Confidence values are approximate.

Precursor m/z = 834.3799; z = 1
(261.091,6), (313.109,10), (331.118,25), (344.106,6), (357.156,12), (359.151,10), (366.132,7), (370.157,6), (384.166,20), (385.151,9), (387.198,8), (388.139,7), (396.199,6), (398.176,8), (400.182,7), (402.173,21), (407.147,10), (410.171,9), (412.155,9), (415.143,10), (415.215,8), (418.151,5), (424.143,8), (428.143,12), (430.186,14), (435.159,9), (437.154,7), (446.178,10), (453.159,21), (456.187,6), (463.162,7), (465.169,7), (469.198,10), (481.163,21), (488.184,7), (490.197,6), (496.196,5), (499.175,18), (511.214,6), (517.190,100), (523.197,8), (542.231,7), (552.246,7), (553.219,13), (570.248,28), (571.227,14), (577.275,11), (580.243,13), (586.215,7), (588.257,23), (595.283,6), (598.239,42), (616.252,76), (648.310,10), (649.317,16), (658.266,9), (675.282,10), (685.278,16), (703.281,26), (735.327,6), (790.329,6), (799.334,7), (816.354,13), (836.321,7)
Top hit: GEAGSDVSL
Estimated confidence: 99%
Could also be: none in contention
PTMs: none
Formula: C33H55N9O16
Mass error: -4.9 ppm
Cleavages seen: 5 of 8
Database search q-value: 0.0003
Observed mass: 833.373 Da
Fragment assignments:
int. AGSD: 331.118
int. GSDV: 359.151
y4-H2O: 415.215
b6-H2O: 499.175
b6: 517.190
y6: 577.275
a7: 588.257
b7-H2O: 598.239
b7: 616.252
y7: 648.310
a8: 675.282
b8-H2O: 685.278
b8: 703.281
parent-H2O: 816.354

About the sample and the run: Sample species: Homo sapiens. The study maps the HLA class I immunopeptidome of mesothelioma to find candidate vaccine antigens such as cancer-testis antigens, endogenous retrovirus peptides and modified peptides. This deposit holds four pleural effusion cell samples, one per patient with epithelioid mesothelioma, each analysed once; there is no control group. Experimental condition: material: pleural effusion cells; clinical group: epithelioid malignant pleural mesothelioma; extract: HLA class I peptides (W6/32 immunoprecipitation). Enzyme field: none; sample not digested. Instrument | Bruker Daltonics timsTOF series.